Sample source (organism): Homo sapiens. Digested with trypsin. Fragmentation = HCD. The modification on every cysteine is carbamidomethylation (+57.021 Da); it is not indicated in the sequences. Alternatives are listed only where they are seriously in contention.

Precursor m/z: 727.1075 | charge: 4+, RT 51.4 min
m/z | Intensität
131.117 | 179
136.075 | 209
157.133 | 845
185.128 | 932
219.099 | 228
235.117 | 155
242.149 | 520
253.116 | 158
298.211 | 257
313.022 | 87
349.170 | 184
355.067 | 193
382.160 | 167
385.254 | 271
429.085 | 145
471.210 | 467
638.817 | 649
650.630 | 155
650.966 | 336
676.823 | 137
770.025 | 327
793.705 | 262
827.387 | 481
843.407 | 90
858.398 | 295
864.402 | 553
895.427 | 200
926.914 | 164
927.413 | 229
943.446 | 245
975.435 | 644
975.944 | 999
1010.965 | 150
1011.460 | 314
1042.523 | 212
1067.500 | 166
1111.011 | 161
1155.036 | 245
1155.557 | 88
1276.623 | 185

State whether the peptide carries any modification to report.
Yes. Modification entry: oxidation on M13.

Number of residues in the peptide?
Its length is 26 residues.

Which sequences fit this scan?
1. ALLQTASSLAPHM[Oxidation]YEPHFNFATISDK	secure, 99%

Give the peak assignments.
[(349.170, "y3"), (1042.523, "y9"), (1276.623, "y11"), (638.817, "y11++"), (926.914, "y15++"), (975.435, "y16++"), (650.630, "y16+++"), (1010.965, "y17++"), (1067.500, "y18++"), (1111.011, "y19++"), (770.025, "y20+++"), (793.705, "y21+++"), (827.387, "y22+++"), (185.128, "b2"), (298.211, "b3"), (943.446, "y16-CH4SO++"), (157.133, "a2"), (235.117, "PH internal"), (242.149, "LQ internal"), (136.075, "Y immonium"), (650.966, "y16+++ iso1"), (927.413, "y15++ iso1"), (975.944, "y16++ iso1"), (1011.460, "y17++ iso1")]